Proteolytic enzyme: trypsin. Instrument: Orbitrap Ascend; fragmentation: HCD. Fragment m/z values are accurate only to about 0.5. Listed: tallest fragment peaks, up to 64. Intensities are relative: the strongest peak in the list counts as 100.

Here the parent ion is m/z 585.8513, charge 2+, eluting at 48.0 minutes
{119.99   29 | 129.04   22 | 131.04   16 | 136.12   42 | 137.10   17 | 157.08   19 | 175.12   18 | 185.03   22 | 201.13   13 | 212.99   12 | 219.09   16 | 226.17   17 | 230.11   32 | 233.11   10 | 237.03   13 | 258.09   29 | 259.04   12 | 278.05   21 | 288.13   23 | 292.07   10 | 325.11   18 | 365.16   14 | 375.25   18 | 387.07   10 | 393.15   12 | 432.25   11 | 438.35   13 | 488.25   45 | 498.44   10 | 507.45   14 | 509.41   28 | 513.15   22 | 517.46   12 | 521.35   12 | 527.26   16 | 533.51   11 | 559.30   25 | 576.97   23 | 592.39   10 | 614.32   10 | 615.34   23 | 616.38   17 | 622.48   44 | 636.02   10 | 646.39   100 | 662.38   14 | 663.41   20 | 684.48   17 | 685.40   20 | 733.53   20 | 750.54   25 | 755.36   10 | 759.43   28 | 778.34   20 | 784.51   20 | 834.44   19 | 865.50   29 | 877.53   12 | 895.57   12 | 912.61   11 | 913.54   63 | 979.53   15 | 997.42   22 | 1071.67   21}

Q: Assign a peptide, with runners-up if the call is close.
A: VGTYQLAIVAK[Label:13C(6)15N(2)]
Estimated probability: 0.99
Runners-up: none in contention

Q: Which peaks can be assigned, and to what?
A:
136.12 Y immonium
157.08 b2+
226.17 y2+
230.11 a3+
258.09 b3+
393.15 a4+
438.35 y4+
509.41 y5+
521.35 a5+
576.97 precursor-H2O++
622.48 y6+
662.38 b6+
733.53 y7-NH3+ or b7+
750.54 y7+
913.54 y8+
1071.67 y10+

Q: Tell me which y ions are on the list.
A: y2, y4, y5, y6, y7, y8 and y10.

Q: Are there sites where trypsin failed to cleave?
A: None were missed.